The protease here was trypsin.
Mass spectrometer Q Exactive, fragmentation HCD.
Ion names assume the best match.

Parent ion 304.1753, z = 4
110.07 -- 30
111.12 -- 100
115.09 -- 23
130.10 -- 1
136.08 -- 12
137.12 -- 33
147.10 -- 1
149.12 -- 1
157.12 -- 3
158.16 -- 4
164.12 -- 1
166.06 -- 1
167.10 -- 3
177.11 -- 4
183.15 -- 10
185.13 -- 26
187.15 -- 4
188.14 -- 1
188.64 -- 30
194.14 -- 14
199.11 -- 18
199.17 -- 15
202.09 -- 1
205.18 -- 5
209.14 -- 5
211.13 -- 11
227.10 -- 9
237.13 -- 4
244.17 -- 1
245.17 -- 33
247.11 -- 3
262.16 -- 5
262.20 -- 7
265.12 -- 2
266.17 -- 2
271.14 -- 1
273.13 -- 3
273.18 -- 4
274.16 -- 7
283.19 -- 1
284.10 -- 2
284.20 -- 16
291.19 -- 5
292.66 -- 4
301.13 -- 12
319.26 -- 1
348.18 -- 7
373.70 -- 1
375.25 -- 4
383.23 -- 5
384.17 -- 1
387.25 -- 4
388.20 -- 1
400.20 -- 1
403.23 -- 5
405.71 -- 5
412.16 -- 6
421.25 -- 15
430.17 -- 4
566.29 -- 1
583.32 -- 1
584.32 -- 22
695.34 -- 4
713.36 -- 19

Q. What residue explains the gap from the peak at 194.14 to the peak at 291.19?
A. Gap: 97.05 | Match: proline (P) | Residue mass: 97.05

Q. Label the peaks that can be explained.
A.
* 185.13 = y1
* 284.20 = y2
* 421.25 = y3
* 211.13 = y3++
* 584.32 = y4
* 292.66 = y4++
* 713.36 = y5
* 405.71 = y6++
* 194.14 = b2
* 291.19 = b3
* 695.34 = y5-H2O
* 348.18 = y5-H2O++
* 177.11 = b2-NH3
* 273.18 = b3-H2O
* 274.16 = b3-NH3
* 387.25 = b4-NH3
* 400.20 = int(YHV)
* 412.16 = int(EYH-H2O)
* 430.17 = int(EYH)
* 110.07 = immonium H
* 136.08 = immonium Y

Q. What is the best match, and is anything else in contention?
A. GK(+8.01)PLPEYHVR(+10.01)
Confidence: 0.99

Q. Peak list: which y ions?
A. y1, y2, y3, y4, y5 and y6.

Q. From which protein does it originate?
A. DNA-dependent protein kinase catalytic subunit (PRKDC, P78527), residues 3709 to 3718.